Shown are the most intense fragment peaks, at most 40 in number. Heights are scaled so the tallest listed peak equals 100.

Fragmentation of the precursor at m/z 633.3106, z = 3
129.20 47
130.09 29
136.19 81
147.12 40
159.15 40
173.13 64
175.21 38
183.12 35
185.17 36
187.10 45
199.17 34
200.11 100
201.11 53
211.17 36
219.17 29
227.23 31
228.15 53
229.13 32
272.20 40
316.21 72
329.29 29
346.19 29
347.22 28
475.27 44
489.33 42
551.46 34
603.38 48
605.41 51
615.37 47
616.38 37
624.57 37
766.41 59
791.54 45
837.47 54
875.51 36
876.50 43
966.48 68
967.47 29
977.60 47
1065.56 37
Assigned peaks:
ion	m/z
Y immonium	136.19
y1+	147.12
a2+ or y2-H2O+	200.11
b2-NH3+	211.17
b2+	228.15
b3+	329.29
y3+	346.19
y4+	475.27
y5+	603.38
y6+	766.41
y7+	837.47
b15++	876.50
y8+	966.48
y8+ 13C	967.47
y9+	1065.56
Proposed peptide: NITFDELVEAYQEQAK
Posterior probability: 99%
Could also be: none
Modified residues: none
Molecular formula: C84H128N20O30
Calculated monoisotopic mass: 1896.9105 Da
Mass error: -0.3 ppm
Explained intensity: 42%
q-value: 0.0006
Source protein: Methionine synthase (MTR, Q99707)
Protein's organism: Homo sapiens
Measured neutral mass: 1896.910 Da

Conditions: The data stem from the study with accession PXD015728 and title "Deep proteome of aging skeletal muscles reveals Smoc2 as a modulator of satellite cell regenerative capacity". Sample origin: Homo sapiens. Proteolytic enzyme: trypsin. Measured on Orbitrap Fusion Lumos. The fragment scans are low resolution (about ±0.5 m/z).